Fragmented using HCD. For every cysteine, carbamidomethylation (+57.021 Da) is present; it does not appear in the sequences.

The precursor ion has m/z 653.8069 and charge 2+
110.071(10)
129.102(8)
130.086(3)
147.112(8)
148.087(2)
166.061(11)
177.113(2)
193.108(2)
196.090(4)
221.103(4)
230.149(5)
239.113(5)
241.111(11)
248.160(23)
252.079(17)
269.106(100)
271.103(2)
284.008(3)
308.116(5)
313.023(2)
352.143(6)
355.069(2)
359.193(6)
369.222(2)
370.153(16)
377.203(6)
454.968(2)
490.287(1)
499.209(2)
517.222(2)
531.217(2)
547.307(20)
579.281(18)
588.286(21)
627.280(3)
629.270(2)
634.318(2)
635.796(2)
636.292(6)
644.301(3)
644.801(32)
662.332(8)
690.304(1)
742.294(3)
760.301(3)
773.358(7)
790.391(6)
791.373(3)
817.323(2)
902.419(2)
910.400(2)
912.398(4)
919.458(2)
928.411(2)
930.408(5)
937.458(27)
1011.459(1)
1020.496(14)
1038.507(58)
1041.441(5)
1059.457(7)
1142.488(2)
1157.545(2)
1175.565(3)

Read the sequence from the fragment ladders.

The precursor at m/z 653.8069 with charge 2+ has a neutral mass of 1305.599 Da.

Starting from water plus a proton (19.018), the y series reads from the C-terminus:
y1 147.112: +128.094 = K
y2 248.160: +101.048 = T
y3 377.203: +129.043 = E
y4 490.287: +113.084 = L/I
y5 547.307: +57.020 = G
y6 662.332: +115.025 = D
y7 790.391: +128.059 = Q
y8 937.458: +147.067 = F
y9 1038.507: +101.049 = T
y10 1175.565: +137.058 = H
The whole peptide (MH+) lies 131.04 above the last y ion, matching M

b fragments, read from the N-terminus, starting with one proton (1.007):
b2 269.106: +268.099 = tentatively H + M, order unknown
b3 370.153: +101.047 = T
b4 517.222: +147.069 = F
b6 760.301: +243.079 = tentatively D + Q, or E + N, order unknown
b7 817.323: +57.022 = G
b8 930.408: +113.085 = L/I
b9 1059.457: +129.049 = E
How far from the last b ion to MH+ minus water? 229.14 = tentatively K + T, order unknown

The peptide assignment is MHTFQDGLETK, for which the calculated mass is 1305.602 Da. Telling L from I takes more than these masses.

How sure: almost certain
Fragment matches:
m/z 269.106: b2
m/z 1038.507: y9
m/z 644.801: p-H2O^2+
m/z 937.458: y8
m/z 248.160: y2
m/z 588.286: y10^2+
m/z 547.307: y5
m/z 579.281: y10-H2O^2+
m/z 370.153: b3
m/z 1020.496: y9-H2O
m/z 241.111: a2
m/z 110.071: imm. H
m/z 662.332: y6
m/z 147.112: y1
m/z 129.102: y1-H2O
m/z 773.358: y7-NH3
m/z 1059.457: b9
m/z 359.193: y3-H2O
m/z 790.391: y7
m/z 352.143: b3-H2O
m/z 377.203: y3
m/z 239.113: int(HT)
m/z 930.408: b8
m/z 1041.441: b9-H2O
m/z 230.149: y2-H2O
m/z 221.103: int(HT-H2O)
m/z 912.398: b8-H2O
m/z 760.301: b6
m/z 1175.565: y10
m/z 130.086: y1-NH3
m/z 742.294: b6-H2O
m/z 817.323: b7
m/z 499.209: b4-H2O
m/z 1142.488: b10-H2O
m/z 517.222: b4
m/z 902.419: a8
m/z 1157.545: y10-H2O
m/z 490.287: y4